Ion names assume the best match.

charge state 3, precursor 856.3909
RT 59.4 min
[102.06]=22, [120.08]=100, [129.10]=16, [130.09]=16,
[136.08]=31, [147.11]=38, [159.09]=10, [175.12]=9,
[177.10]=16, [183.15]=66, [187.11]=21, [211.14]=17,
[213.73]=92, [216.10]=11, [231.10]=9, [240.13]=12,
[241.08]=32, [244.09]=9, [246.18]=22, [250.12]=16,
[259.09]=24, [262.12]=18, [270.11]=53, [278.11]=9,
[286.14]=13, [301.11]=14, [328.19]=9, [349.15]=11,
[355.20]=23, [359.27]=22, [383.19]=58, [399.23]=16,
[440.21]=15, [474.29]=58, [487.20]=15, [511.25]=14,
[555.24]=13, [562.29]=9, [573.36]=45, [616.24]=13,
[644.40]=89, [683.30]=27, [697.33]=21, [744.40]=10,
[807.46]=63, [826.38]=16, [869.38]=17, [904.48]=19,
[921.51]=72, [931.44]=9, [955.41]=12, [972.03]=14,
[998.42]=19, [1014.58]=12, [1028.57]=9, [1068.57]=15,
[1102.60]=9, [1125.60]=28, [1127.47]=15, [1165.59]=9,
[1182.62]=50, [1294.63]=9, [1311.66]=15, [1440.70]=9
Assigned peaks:
* 147.11 = y(1) +K
* 246.18 = y(2) +V
* 359.27 = y(3) +L
* 474.29 = y(4) +D
* 573.36 = y(5) +V
* 644.40 = y(6) +A
* 807.46 = y(7) +Y
* 921.51 = y(8) +N
* 1068.57 = y(9) +F
* 1125.60 = y(10) +G
* 1182.62 = y(11) +G
* 1311.66 = y(12) +E
* 1440.70 = y(13) +E
* 270.11 = b(3) +GDP
* 383.19 = b(4) +I
* 440.21 = b(5) +G
* 555.24 = b(6) +D
* 683.30 = b(7) +Q
* 869.38 = b(8) +W
* 998.42 = b(9) +E
* 1127.47 = b(10) +E
* 129.10 = y(1)-H2O
* 130.09 = y(1)-NH3
* 904.48 = y(8)-NH3
* 1165.59 = y(11)-NH3
* 1294.63 = y(12)-NH3
* 355.20 = a(4)
* 183.15 = int PI-CO
* 211.14 = int PI
* 216.10 = int DQ-CO
* 231.10 = int EE-CO
* 241.08 = int EE-H2O
* 244.09 = int DQ
* 250.12 = int NY-CO
* 259.09 = int EE
* 262.12 = int FN
* 278.11 = int NY
* 286.14 = int IGD
* 301.11 = int GDQ
* 328.19 = int VDL
* 349.15 = int NYA
* 399.23 = int AVDL
* 487.20 = int GDQW
* 511.25 = int PIGDQ
* 697.33 = int PIGDQW
* 102.06 = immonium E
* 120.08 = immonium F
* 136.08 = immonium Y
* 159.09 = immonium W
Possible sequences:
* GDPIGDQWEEEEGGFNYAVDLVK - 99%
Molecular formula: C114H163N27O41 | Calculated monoisotopic mass: 2566.1500 Da | Explained intensity: 83% | Bonds covered: 20 of 22 | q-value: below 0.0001 | Order taken from the database: G1-P3

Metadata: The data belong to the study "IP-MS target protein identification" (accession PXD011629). Experimental condition: material: SDS-PAGE gel band of immunoprecipitate; treatment: immunoprecipitation with monoclonal antibody; extract: antibody pull-down, in-gel digest. Peptides were generated by digestion with trypsin. The data were collected using HCD fragmentation.